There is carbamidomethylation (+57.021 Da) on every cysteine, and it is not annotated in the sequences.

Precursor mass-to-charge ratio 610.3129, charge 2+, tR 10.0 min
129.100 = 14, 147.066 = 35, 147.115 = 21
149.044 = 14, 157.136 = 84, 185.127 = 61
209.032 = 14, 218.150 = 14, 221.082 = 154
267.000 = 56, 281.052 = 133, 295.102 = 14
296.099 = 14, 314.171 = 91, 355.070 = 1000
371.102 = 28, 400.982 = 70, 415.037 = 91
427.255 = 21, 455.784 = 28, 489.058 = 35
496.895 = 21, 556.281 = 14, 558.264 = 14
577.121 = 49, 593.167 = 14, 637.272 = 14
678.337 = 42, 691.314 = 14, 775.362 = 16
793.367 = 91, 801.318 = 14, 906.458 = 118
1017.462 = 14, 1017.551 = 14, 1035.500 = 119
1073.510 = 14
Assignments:
147.115 y1
157.136 a2
185.127 b2
218.150 y2
314.171 b3
427.255 b4
678.337 y7
775.362 y8-H2O
793.367 y8
906.458 y9
1035.500 y10
1073.510 b11
Call: ALEIDSSNTAAK
ID confidence: firm, 99%
Lower-ranked matches: nothing close
Modified residues: none
Molecular formula: C50H86N14O21
Theoretical neutral mass: 1218.6092 Da
Explained intensity: 27%
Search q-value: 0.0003
Neutral mass: 1218.611 Da

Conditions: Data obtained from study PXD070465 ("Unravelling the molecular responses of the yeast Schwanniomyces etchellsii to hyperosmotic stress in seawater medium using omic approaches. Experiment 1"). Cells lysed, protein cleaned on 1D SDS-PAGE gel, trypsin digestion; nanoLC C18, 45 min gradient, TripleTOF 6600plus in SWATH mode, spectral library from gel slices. The sample: organism: Schwanniomyces etchellsii; strain: CECT 11406; material: yeast cells. Proteins were digested with trypsin. Analysis was carried out on TripleTOF 6600+.